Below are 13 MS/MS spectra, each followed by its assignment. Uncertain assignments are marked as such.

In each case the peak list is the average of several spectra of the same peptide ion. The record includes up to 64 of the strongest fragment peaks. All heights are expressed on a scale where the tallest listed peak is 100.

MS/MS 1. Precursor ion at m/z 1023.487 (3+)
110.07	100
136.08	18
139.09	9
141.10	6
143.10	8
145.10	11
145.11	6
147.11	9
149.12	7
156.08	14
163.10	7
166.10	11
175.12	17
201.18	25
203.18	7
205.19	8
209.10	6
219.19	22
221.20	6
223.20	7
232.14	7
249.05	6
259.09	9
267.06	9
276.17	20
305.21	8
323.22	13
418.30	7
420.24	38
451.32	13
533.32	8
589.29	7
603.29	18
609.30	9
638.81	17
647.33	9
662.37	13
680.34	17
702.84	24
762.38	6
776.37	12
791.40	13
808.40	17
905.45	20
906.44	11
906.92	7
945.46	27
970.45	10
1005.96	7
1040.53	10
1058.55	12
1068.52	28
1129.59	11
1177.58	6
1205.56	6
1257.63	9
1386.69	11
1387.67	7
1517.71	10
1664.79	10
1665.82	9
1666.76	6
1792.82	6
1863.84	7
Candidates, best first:
1) (itraq8)-DIEENYHAQFMEQALHQAGFETR: 0.99
From protein: Bifunctional glutathionylspermidine synthetase/amidase (gss, P0AES0); Location: 389-411
Peak labels: 175.12 (y1), 276.17 (y2), 609.30 (y5), 680.34 (y6), 808.40 (y7), 945.46 (y8), 1058.55 (y9), 1129.59 (y10), 1257.63 (y11), 1386.69 (y12), 1517.71 (y13), 1664.79 (y14), 1792.82 (y15), 1863.84 (y16), 420.24 (b1), 533.32 (b2), 662.37 (b3), 791.40 (b4), 905.45 (b5), 1068.52 (b6), 1205.56 (b7), 603.29 (b7++), 638.81 (b8++), 702.84 (b9++), 776.37 (b10++), 906.44 (b12++), 970.45 (b13++), 1005.96 (b14++), 1040.53 (y9-H2O), 1387.67 (b9-NH3), 1177.58 (a7), 209.10 (int(HA)), 259.09 (int(EE)), 110.07 (Imm-H), 136.08 (Imm-Y), 305.21 (intact tag), 1665.82 (y14 iso1)

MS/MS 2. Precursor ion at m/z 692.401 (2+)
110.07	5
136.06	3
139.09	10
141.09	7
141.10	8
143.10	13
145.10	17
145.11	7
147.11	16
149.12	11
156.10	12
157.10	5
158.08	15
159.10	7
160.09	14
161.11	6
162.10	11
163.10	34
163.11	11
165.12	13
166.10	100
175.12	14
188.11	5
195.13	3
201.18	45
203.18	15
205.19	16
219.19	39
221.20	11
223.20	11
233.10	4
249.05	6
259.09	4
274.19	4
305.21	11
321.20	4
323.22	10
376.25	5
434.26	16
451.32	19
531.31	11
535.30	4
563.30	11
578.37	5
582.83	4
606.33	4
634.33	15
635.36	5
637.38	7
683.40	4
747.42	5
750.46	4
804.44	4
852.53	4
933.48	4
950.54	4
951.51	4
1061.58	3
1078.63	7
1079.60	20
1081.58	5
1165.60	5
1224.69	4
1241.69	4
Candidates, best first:
1) (itraq8)-EEALGEK(itraq8): 0.90
From protein: Enolase (eno, P0A6P9); Location: 413-419
Peak labels: 451.32 (y1), 637.38 (y3), 750.46 (y4), 950.54 (y6), 434.26 (b1), 563.30 (b2), 634.33 (b3), 747.42 (b4), 804.44 (b5), 933.48 (b6), 535.30 (a2), 606.33 (a3), 683.40 (parent-H2O++), 305.21 (intact tag)

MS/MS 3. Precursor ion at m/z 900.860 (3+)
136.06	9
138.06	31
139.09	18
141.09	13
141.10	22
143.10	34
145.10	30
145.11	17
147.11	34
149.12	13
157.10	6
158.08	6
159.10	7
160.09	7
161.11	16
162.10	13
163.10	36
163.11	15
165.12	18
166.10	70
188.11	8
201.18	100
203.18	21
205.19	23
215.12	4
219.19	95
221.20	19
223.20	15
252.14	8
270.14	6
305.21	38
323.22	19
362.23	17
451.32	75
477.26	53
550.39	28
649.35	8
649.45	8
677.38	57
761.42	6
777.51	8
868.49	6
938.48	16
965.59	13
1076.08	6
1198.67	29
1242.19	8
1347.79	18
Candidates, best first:
1) (itraq8)-GDTAGTGGK(itraq8)PATLSTGAVVK(itraq8): 0.99
From protein: Elongation factor P (efp, P0A6N4); Location: 144-163
Peak labels: 451.32 (y1), 550.39 (y2), 649.45 (y3), 777.51 (y5), 965.59 (y7), 1347.79 (y11), 362.23 (b1), 477.26 (b2), 649.35 (b4), 677.38 (b9++), 761.42 (b11++), 868.49 (b13++), 1076.08 (b18++), 252.14 (int(PAT-H2O)), 270.14 (int(PAT)), 305.21 (intact tag)

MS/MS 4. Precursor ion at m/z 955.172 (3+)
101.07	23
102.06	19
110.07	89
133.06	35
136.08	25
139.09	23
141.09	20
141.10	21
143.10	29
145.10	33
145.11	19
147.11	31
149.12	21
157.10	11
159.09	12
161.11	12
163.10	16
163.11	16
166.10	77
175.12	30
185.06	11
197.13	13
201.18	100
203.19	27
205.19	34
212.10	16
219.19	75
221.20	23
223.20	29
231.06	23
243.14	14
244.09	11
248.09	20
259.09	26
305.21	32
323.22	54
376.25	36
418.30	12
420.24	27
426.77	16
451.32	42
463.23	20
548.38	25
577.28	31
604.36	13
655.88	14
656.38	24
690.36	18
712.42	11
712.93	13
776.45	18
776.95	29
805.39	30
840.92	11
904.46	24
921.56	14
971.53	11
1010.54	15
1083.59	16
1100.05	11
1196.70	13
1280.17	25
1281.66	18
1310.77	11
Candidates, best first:
1) (itraq8)-GLSVLM(ox)LEAQDLAC(cam)ATSSASSK(itraq8): 0.60
Peak labels: 451.32 (y1), 971.53 (y7), 921.56 (b6), 101.07 (Imm-Q), 102.06 (Imm-E), 305.21 (intact tag)

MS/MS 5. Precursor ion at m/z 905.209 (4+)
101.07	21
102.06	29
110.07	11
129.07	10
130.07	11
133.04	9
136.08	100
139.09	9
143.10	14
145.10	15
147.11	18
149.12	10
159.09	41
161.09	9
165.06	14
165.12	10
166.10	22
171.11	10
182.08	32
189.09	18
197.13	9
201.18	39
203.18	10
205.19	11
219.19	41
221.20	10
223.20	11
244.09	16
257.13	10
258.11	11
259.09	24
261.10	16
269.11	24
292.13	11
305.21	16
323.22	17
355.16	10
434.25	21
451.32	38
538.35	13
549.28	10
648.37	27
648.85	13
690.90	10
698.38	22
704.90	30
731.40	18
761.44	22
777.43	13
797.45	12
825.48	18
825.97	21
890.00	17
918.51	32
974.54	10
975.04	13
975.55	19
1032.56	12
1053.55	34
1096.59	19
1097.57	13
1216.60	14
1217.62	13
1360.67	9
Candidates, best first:
1) (itraq8)-ETLEEFYQQAATSSADVIYLGEAVC(cam)SK(itraq8): 0.90
From protein: Ubiquinone biosynthesis protein UbiV (ubiV, P45475); Location: 15-41
Peak labels: 451.32 (y1), 538.35 (y2), 698.38 (y3), 797.45 (y4), 434.25 (b1), 777.43 (b4), 1216.60 (b7), 258.11 (int(GEA)), 101.07 (Imm-Q), 102.06 (Imm-E), 133.04 (Imm-C(cam)), 136.08 (Imm-Y), 305.21 (intact tag)

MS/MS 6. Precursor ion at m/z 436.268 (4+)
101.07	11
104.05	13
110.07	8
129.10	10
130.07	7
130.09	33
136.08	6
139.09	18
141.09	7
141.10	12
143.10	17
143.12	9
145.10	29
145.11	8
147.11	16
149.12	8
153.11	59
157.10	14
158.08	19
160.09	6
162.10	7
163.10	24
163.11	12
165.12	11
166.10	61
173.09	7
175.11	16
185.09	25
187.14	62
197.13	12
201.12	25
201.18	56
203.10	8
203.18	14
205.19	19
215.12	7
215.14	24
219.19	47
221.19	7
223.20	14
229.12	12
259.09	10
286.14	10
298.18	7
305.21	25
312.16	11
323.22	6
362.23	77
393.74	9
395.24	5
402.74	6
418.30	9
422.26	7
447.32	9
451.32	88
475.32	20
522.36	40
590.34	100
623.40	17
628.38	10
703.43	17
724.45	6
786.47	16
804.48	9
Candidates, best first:
1) (itraq8)-GLDITITTTAK(itraq8): 0.99
From protein: Large ribosomal subunit protein uL5 (rplE, P62399); Location: 151-161
Peak labels: 451.32 (y1), 522.36 (y2), 623.40 (y3), 724.45 (y4), 362.23 (b1), 475.32 (b2), 590.34 (b3), 703.43 (b4), 804.48 (b5), 786.47 (b5-H2O), 447.32 (a2), 305.21 (intact tag)

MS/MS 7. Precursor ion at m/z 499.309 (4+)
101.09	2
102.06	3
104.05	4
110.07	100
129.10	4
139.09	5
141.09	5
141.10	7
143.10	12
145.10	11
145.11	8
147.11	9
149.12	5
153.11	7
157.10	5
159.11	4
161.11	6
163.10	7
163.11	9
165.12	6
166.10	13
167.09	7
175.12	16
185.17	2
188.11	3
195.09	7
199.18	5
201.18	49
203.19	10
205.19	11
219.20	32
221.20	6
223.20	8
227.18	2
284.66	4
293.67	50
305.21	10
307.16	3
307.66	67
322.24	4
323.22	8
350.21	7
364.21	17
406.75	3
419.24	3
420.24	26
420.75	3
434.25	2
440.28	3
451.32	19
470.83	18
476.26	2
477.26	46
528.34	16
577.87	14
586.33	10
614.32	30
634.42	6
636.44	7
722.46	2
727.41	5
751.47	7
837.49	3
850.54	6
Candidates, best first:
1) (itraq8)-DGHLIVN(deam)GK(itraq8)K(itraq8): 0.99
From protein: Glyceraldehyde-3-phosphate dehydrogenase A (gapA, P0A9B2); Location: 62-71
Peak labels: 451.32 (y1), 470.83 (y3++), 528.34 (y4++), 577.87 (y5++), 634.42 (y6++), 420.24 (b1), 477.26 (b2), 614.32 (b3), 307.66 (b3++), 727.41 (b4), 364.21 (b4++), 420.75 (b5++), 586.33 (a3), 167.09 (int(GH-CO)), 195.09 (int(GH)), 199.18 (int(LI-CO)), 227.18 (int(LI)), 110.07 (Imm-H), 305.21 (intact tag)

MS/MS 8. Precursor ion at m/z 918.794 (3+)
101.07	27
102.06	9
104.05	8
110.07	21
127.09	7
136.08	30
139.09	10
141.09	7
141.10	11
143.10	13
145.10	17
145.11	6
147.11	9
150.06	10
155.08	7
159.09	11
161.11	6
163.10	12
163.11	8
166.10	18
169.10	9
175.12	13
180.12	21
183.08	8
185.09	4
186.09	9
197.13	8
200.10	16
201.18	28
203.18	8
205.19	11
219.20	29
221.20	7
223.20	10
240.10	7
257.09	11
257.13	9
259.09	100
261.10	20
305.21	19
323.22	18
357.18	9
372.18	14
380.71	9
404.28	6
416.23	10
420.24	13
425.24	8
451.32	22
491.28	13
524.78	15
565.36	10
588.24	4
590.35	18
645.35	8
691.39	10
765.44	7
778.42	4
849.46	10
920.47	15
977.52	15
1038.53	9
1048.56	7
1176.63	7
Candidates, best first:
1) (itraq8)-DAVTSAQAQLDVAIQQYNANQAM: 0.90
From protein: Multidrug export protein EmrA (emrA, P27303); Location: 165-187
Peak labels: 150.06 (y1), 420.24 (b1), 491.28 (b2), 590.35 (b3), 691.39 (b4), 778.42 (b5), 849.46 (b6), 977.52 (b7), 1048.56 (b8), 1176.63 (b9), 101.07 (Imm-Q), 104.05 (Imm-M), 136.08 (Imm-Y), 305.21 (intact tag)

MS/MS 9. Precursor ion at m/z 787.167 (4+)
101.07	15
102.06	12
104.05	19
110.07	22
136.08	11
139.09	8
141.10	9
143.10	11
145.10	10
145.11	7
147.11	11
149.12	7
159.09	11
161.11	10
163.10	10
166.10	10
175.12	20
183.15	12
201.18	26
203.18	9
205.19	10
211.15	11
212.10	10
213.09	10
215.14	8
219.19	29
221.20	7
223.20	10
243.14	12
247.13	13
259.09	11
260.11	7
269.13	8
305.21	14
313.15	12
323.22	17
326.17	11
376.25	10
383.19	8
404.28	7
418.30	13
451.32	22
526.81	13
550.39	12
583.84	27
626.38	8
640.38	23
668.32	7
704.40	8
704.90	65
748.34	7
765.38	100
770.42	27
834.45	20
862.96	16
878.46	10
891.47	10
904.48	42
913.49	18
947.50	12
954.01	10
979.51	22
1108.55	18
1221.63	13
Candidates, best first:
1) (itraq8)-AK(itraq8)EDNIEMQGTVLETLPNTMFR: 0.99
From protein: Translation initiation factor IF-1 (infA, P69222); Location: 2-23
Peak labels: 175.12 (y1), 668.32 (y5), 765.38 (y6), 383.19 (y6++), 878.46 (y7), 979.51 (y8), 1108.55 (y9), 1221.63 (y10), 376.25 (b1), 526.81 (b4++), 583.84 (b5++), 640.38 (b6++), 704.90 (b7++), 770.42 (b8++), 834.45 (b9++), 862.96 (b10++), 913.49 (b11++), 269.13 (y4-NH3++), 748.34 (y6-NH3), 904.48 (b11-H2O++), 954.01 (b12-H2O++), 183.15 (int(LP-CO)), 211.15 (int(LP)), 212.10 (int(PN)), 215.14 (int(TL)), 243.14 (int(IE)), 260.11 (int(MQ)), 313.15 (int(PNT)), 101.07 (Imm-Q), 102.06 (Imm-E), 104.05 (Imm-M), 305.21 (intact tag)

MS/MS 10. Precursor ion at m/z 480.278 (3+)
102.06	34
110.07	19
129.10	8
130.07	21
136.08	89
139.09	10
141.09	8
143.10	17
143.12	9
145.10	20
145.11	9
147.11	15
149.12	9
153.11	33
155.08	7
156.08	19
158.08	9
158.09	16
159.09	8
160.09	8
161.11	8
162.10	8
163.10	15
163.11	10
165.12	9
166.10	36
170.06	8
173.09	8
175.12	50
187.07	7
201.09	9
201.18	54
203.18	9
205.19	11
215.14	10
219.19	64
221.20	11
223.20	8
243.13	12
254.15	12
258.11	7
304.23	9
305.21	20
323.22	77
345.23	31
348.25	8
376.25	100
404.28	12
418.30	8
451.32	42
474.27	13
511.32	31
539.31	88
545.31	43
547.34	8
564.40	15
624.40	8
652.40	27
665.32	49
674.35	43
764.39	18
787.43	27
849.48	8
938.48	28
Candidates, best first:
1) (itraq8)-AYILEAEGIR: 0.99
From protein: Protein QmcA (qmcA, P0AA53); Location: 184-193
Peak labels: 175.12 (y1), 345.23 (y3), 474.27 (y4), 545.31 (y5), 674.35 (y6), 787.43 (y7), 376.25 (b1), 539.31 (b2), 652.40 (b3), 158.09 (y1-NH3), 511.32 (a2), 624.40 (a3), 258.11 (int(AEG)), 102.06 (Imm-E), 136.08 (Imm-Y), 305.21 (intact tag)

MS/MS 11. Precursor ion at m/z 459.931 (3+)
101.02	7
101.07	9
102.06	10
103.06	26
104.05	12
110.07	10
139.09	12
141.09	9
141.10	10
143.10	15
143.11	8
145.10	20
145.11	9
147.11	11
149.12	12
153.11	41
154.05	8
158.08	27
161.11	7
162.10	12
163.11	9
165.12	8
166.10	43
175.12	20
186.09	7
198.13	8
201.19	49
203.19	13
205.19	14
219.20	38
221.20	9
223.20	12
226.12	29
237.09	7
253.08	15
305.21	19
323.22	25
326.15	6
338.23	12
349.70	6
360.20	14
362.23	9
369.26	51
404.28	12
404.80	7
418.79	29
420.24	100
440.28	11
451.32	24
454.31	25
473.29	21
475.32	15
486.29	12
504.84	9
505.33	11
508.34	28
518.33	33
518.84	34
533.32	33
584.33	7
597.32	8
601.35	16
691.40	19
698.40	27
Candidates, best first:
1) (itraq8)-DLFPQIGQR: 0.99
From protein: Protein YrdA (yrdA, P0A9W9); Location: 10-18
Peak labels: 175.12 (y1), 360.20 (y3), 473.29 (y4), 601.35 (y5), 698.40 (y6), 349.70 (y6++), 420.24 (b1), 533.32 (b2), 584.33 (y5-NH3), 505.33 (a2), 101.07 (Imm-Q), 305.21 (intact tag)

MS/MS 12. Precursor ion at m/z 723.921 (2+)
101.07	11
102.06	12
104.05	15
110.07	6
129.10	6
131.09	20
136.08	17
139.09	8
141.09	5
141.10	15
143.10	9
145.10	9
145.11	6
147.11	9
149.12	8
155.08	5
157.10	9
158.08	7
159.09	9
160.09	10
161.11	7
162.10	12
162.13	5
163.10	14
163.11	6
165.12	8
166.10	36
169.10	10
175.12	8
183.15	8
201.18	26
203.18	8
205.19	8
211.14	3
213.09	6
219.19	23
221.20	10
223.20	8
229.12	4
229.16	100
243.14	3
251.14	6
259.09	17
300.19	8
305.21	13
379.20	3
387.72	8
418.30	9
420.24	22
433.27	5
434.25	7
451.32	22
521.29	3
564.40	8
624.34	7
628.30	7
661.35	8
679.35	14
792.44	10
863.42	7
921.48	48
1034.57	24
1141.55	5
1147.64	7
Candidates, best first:
1) (itraq8)-DTGTIEIIAPL: 0.99
From protein: PTS system glucose-specific EIIA component (crr, P69783); Location: 17-27
Peak labels: 229.16 (y2), 300.19 (y3), 420.24 (b1), 521.29 (b2), 679.35 (b4), 792.44 (b5), 921.48 (b6), 1034.57 (b7), 1147.64 (b8), 211.14 (y2-H2O), 661.35 (b4-H2O), 102.06 (Imm-E), 305.21 (intact tag)

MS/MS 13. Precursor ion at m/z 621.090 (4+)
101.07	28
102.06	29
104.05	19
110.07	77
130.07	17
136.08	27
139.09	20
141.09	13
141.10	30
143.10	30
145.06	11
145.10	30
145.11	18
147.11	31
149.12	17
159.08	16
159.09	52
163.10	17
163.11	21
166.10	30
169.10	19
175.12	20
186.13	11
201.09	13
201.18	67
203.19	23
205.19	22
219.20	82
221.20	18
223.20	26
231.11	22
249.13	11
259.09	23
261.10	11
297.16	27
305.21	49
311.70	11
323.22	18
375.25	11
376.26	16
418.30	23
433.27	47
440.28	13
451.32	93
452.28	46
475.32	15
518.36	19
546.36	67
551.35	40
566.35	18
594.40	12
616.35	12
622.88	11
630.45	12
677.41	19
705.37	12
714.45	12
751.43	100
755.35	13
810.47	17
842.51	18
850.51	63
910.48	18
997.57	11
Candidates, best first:
1) (itraq8)-AGLPAQVMIDFSHANSSK(itraq8): 0.90
From protein: Phospho-2-dehydro-3-deoxyheptonate aldolase, Phe-sensitive (aroG, P0AB91); Location: 256-273
Peak labels: 451.32 (y1), 810.47 (y5), 705.37 (y10++), 376.26 (b1), 433.27 (b2), 546.36 (b3), 714.45 (b5), 842.51 (b6), 518.36 (a3), 297.16 (int(PAQ)), 101.07 (Imm-Q), 104.05 (Imm-M), 110.07 (Imm-H), 305.21 (intact tag)

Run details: Sampled organism(s): Escherichia coli. The fragments were produced by HCD.